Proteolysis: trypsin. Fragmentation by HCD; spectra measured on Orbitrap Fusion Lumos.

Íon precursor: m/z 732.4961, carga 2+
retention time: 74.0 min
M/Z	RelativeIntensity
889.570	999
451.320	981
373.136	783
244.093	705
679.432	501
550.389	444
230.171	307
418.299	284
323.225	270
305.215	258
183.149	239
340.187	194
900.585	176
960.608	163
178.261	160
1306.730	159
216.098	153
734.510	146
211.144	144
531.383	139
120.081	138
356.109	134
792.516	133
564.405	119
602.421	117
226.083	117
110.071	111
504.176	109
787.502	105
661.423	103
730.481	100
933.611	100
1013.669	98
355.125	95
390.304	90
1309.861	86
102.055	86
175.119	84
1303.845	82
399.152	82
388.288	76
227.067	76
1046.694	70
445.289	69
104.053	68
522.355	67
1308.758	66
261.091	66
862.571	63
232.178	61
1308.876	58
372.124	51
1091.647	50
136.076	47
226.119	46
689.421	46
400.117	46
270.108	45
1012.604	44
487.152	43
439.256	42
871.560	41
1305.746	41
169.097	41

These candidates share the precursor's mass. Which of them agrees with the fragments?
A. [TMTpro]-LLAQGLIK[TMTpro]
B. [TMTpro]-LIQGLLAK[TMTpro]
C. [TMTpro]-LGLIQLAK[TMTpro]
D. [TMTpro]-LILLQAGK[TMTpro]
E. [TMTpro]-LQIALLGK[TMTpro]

The answer is [TMTpro]-LLAQGLIK[TMTpro], option A.

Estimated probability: 0.98
Fragment ions: intact tag at 305.22, a1 at 390.30, b1 at 418.30, y1 at 451.32, b2 at 531.38, y2 at 564.41, b3 at 602.42, b4 at 730.48, y4 at 734.51, b5 at 787.50, y5 at 862.57, b6 at 900.59, y6 at 933.61, b7 at 1013.67, y7 at 1046.69